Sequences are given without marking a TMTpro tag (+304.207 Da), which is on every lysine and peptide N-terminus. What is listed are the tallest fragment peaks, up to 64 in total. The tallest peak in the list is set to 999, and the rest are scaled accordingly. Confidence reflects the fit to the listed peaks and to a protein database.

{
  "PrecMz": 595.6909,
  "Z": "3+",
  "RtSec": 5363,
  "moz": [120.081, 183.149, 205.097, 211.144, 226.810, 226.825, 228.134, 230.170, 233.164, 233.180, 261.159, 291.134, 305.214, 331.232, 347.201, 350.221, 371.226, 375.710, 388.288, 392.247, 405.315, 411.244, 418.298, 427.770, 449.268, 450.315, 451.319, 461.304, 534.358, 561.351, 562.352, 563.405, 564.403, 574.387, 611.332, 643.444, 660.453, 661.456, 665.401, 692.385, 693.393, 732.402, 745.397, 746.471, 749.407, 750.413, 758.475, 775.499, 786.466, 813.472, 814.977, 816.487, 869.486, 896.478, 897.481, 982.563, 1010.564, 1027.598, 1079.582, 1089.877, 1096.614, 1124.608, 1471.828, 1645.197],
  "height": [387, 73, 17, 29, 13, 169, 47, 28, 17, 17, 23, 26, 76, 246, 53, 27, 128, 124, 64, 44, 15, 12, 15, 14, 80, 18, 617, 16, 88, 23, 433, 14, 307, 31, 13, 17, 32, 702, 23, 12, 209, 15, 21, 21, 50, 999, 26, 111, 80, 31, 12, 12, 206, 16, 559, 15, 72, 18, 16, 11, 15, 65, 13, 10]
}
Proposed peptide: SGLMGFLNPLK, almost certain
Modified residues: only the fixed ones | Elemental formula: C70[13C]14H139N15[15N]4O20S | Calculated monoisotopic mass: 1784.0516 Da | Mass error: -0.4 ppm | Residues the ladder does not order: none
Labelled peaks: Imm-F = 120.081 | internal PL-CO = 183.149 | internal GF = 205.097 | internal PL = 211.144 | internal LN = 228.134 | internal FL-CO = 233.164 | internal FL = 261.159 | cleaved tag = 305.214 | y(3) 2+ = 331.232 | b(1) = 392.247 | b(2) = 449.268 | y(1) = 451.319 | a(3) = 534.358 | b(3) = 562.352 | y(2) = 564.403 | y(3)-H2O = 643.444 | y(3) = 661.456 | a(4) = 665.401 | b(4) = 693.393 | b(5)-H2O = 732.402 | b(5) = 750.413 | y(4)-NH3 = 758.475 | y(4) = 775.499 | a(6) = 869.486 | b(6) = 897.481 | b(7) = 1010.564 | a(8) = 1096.614 | b(8) = 1124.608

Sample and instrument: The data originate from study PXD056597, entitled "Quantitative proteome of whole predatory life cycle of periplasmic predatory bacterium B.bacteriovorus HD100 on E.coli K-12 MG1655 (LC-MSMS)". The sample was taken from Bdellovibrio bacteriovorus HD100. Recorded for this sample: strain: HD100 and K-12 MG1655; material: cell pellet; genotype: wild type; medium: Ca/HEPES buffer. Digestion protease: trypsin. Spectra were acquired on Orbitrap Fusion Lumos.